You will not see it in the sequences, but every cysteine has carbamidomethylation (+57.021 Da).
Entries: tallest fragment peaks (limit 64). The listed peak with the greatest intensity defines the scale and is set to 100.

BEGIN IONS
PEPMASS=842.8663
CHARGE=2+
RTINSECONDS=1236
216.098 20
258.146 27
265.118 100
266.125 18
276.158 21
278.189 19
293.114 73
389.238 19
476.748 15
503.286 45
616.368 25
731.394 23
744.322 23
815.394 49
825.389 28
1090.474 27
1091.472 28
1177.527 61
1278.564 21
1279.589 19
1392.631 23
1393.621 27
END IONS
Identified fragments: a(2) = 265.12 | b(2) = 293.11 | y(10) = 1177.53 | y(4) = 503.29 | y(9) 13C = 1091.47 | y(9) = 1090.47 | y(2)-H2O = 258.15 | y(5) = 616.37 | y(12) = 1392.63 | y(6) = 731.39 | y(11) = 1278.56 | y(2) = 276.16 | internal NT = 216.10 | y(3) = 389.24
Proposed peptide: YENTSDDEDINIEK
ID confidence: confident
Could also be: nothing close
Elemental formula: C69H105N17O32; Theoretical neutral mass: 1683.7112 Da; Precursor error: +4.1 ppm; Matched intensity: 72%; Backbone bonds with an ion: 9 of 13; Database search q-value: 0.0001; Stretches of unproven order: Y1-E2, D6-E8, E13-K14

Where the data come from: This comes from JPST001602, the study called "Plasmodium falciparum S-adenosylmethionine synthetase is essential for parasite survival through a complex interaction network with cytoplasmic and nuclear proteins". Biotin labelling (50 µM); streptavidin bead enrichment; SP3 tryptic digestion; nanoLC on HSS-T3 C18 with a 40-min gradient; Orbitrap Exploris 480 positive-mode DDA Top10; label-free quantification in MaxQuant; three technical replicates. Recorded for this sample: organism: Plasmodium falciparum; strain: NF54; extract: streptavidin pull-down of biotinylated proteins; method: nanoLC-MS/MS Orbitrap Exploris 480 DDA positive mode. Digestion enzyme: trypsin. Precursor fragmentation: HCD.